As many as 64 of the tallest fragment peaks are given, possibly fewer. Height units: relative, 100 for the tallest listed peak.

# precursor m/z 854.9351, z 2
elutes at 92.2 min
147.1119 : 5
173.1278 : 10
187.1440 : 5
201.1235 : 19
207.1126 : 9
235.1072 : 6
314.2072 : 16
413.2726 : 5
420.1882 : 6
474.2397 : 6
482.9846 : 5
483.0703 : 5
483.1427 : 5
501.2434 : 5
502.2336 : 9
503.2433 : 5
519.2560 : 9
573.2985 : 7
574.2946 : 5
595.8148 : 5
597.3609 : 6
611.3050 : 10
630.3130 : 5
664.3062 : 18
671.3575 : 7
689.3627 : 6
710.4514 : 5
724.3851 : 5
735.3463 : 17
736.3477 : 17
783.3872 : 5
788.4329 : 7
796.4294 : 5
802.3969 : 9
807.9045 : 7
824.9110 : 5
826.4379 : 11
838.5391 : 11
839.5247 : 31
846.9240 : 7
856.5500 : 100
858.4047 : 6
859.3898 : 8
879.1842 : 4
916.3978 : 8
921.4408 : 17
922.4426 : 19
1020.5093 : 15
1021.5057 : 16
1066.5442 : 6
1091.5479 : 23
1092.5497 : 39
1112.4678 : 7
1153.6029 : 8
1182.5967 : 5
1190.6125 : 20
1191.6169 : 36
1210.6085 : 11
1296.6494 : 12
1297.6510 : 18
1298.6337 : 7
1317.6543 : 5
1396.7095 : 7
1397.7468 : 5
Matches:
#1 GTFNVVAVK[Carboxymethyl]APGYGDR (75%)
#2 something else (25%)
Peak labels: 420.1882 -> b4, 501.2434 -> b5-H2O, 502.2336 -> b5-NH3, 519.2560 -> b5, 595.8148 -> y11 2+, 664.3062 -> y6, 671.3575 -> b7-H2O, 689.3627 -> b7, 735.3463 -> y7, 788.4329 -> b8, 826.4379 -> y15 2+, 921.4408 -> y8, 922.4426 -> y8 isotope, 1020.5093 -> y9, 1021.5057 -> y9 isotope, 1091.5479 -> y10, 1190.6125 -> y11

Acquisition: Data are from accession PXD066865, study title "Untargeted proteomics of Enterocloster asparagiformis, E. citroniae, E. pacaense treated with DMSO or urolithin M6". Experimental condition: material: cell lysate; treatment: vehicle (DMSO); time: 4 h. Digestion enzyme: trypsin. Measured on Orbitrap Fusion.